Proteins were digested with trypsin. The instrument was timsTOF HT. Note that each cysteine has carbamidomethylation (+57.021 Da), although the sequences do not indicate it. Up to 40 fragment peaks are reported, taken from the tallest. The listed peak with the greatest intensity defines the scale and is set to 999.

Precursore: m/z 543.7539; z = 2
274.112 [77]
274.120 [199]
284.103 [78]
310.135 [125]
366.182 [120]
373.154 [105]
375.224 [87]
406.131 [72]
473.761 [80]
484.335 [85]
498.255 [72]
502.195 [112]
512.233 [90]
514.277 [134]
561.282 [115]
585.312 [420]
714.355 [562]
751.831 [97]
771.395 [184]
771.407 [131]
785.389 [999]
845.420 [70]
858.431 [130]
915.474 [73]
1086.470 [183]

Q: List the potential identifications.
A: DWAEANPQR - secure

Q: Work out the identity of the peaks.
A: 274.120 (a2), 284.103 (b2-18), 373.154 (b3), 502.195 (b4), 514.277 (y4), 585.312 (y5), 714.355 (y6), 785.389 (y7)

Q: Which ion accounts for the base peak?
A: The signal at m/z 785.389 corresponds to y7, namely the last 7 residues (AEANPQR), charge 1+.

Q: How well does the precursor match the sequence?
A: Using the theoretical m/z of 543.7518, one obtains an error of +3.9 ppm.

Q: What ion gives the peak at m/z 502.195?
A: Identity of m/z 502.195: b4 - the first 4 residues (DWAE), charge 1+.